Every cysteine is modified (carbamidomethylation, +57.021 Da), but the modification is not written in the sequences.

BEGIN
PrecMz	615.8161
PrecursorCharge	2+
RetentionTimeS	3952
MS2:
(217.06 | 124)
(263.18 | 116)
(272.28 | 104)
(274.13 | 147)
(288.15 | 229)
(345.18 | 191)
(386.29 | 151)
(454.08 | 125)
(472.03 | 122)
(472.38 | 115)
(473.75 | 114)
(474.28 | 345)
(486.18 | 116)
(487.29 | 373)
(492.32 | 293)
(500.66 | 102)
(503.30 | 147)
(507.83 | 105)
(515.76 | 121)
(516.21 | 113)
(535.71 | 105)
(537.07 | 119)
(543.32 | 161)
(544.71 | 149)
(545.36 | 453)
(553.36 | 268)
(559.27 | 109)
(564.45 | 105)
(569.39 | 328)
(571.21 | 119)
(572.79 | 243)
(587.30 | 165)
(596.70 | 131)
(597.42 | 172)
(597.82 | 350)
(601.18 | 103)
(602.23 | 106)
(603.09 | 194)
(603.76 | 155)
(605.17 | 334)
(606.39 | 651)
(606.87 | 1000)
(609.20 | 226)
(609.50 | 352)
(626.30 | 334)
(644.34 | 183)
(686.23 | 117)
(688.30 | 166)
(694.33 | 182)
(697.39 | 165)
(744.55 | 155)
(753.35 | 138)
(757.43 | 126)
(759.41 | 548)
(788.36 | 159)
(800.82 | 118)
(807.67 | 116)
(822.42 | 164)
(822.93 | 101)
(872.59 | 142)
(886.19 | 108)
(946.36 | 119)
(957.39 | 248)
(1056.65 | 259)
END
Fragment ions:
274.13: y(2) +VR
345.18: y(3) +A
474.28: y(4) +E
545.36: y(5) +A
644.34: y(6) +V
759.41: y(7) +D
872.59: y(8) +L
472.38: b(5)
587.30: b(6) +D
686.23: b(7) +V
757.43: b(8) +A
957.39: b(10) +EA
1056.65: b(11) +V
606.87: precursor-H2O(2+)
Best match: AASELDVAEAVR
Chance of being right: 0.99
Alternative assignments: nothing close
Modifications: none
Theoretical neutral mass: 1229.6252 Da
Precursor mass error: -6.1 ppm
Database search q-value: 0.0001
Protein: NUP160 middle TPR domain-containing protein (AB1Y20_005330, A0AB34J3Y9)
Protein positions: 346-357
Neutral mass: 1229.618 Da
Stretches of unproven order: A1-E4

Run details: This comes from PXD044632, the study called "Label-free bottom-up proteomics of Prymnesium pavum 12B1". Sample organism: Prymnesium parvum. The sample: strain: 12B1; material: lyophilized cell pellet; extract: tryptic peptides (urea/SDS lysate). Digested with trypsin. Spectra were acquired by CID fragmentation; the instrument was Orbitrap Fusion. Fragment m/z values are accurate only to about 0.5.